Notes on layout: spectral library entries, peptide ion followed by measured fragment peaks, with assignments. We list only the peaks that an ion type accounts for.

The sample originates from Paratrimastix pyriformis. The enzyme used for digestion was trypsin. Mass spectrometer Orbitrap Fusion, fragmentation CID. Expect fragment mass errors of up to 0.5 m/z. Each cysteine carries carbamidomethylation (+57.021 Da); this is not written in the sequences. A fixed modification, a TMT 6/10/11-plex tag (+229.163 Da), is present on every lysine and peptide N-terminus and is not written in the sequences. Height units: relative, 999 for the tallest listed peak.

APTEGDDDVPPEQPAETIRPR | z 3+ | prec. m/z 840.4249
301.30 / 19 <b1>
321.83 / 33 <y5^2>
499.43 / 21 <b3>
534.40 / 81 <y9^2>
628.34 / 41 <b4>
687.26 / 124 <y12-18^2 or y12-17^2>
695.98 / 494 <y12^2>
745.47 / 999 <y13^2>
800.43 / 133 <b6>
802.97 / 190 <y14^2>
825.63 / 28 <y7-17>
860.42 / 144 <y15^2>
915.39 / 119 <b7>
916.38 / 25 <b7 M+1>
922.57 / 53 <y8-17>
939.63 / 81 <y8>
946.63 / 52 <y17^2>
1030.58 / 541 <b8>
1101.25 / 46 <y20-18^2>
1110.33 / 225 <y20^2>
1124.75 / 43 <b19^2>
1129.62 / 249 <b9>
1130.68 / 54 <b9 M+1>
1293.78 / 43 <y11>
1390.95 / 34 <y12>
1452.83 / 53 <b12>
Est. probability: 99%

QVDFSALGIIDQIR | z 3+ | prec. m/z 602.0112
175.11 / 72 <y1>
288.29 / 126 <y2>
358.28 / 21 <b1>
379.23 / 20 <y6^2>
407.98 / 40 <y7^2>
416.29 / 105 <y3>
417.25 / 29 <y3 M+1>
439.44 / 152 <b6^2>
457.24 / 15 <b2>
464.24 / 58 <y8^2>
495.95 / 395 <b7^2>
524.47 / 709 <b8^2>
531.28 / 389 <y4>
532.26 / 133 <y4 M+1>
572.34 / 51 <b3>
573.15 / 16 <b3 M+1>
581.02 / 999 <b9^2>
637.26 / 240 <b10^2>
644.34 / 532 <y5>
645.32 / 160 <y5 M+1>
695.08 / 31 <b11^2>
719.36 / 34 <b4>
757.42 / 155 <y6>
758.93 / 173 <b12^2>
788.35 / 45 <b5-18>
814.41 / 451 <y7>
877.47 / 322 <b6>
878.61 / 180 <b6 M+1>
990.51 / 46 <b7>
991.55 / 30 <b7 M+1>
1047.63 / 142 <b8>
1048.63 / 92 <b8 M+1>
Est. probability: 99%

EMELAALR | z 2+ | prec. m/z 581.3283
175.18 / 153 <y1>
271.24 / 92 <y2-17>
288.31 / 26 <y2>
331.31 / 99 <a1>
359.23 / 270 <b1 or y3>
402.28 / 112 <y7^2>
430.32 / 64 <y4>
462.29 / 24 <a2>
490.27 / 116 <b2>
543.35 / 521 <y5>
544.39 / 41 <y5 M+1>
572.30 / 305 <p-18^2>
591.32 / 71 <a3>
619.28 / 530 <b3>
620.39 / 30 <b3 M+1>
672.48 / 119 <y6>
732.39 / 340 <b4>
775.40 / 21 <a5>
803.45 / 896 <y7>
804.63 / 58 <y7 M+1>
874.57 / 999 <b6>
987.71 / 405 <b7>
Est. probability: 99%

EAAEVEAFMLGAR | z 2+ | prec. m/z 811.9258
286.29 / 49 <y3-17>
303.26 / 45 <y3>
331.28 / 249 <a1>
359.32 / 456 <b1>
399.27 / 77 <y4-17>
402.37 / 106 <a2>
416.40 / 61 <y4>
430.13 / 638 <b2>
473.27 / 75 <a3>
501.32 / 408 <b3>
530.31 / 58 <y5-17>
547.36 / 142 <y5>
602.27 / 145 <a4>
630.30 / 999 <b4>
631.32 / 69 <b4 M+1>
677.34 / 34 <y6-17>
694.35 / 175 <y6>
701.44 / 66 <a5>
729.32 / 430 <b5>
730.45 / 43 <b5 M+1>
765.50 / 959 <y7>
802.95 / 619 <p-18^2>
858.53 / 705 <b6>
894.55 / 531 <y8>
895.69 / 40 <y8 M+1>
929.58 / 701 <b7>
993.58 / 771 <y9>
1048.62 / 59 <a8>
1076.69 / 530 <b8>
1104.60 / 73 <y10-18>
1122.65 / 515 <y10>
1123.59 / 74 <y10 M+1>
1193.80 / 658 <y11>
1207.76 / 358 <b9>
1264.89 / 984 <y12>
1320.93 / 250 <b10>
1377.80 / 147 <b11>
1448.94 / 160 <b12>
Est. probability: 99%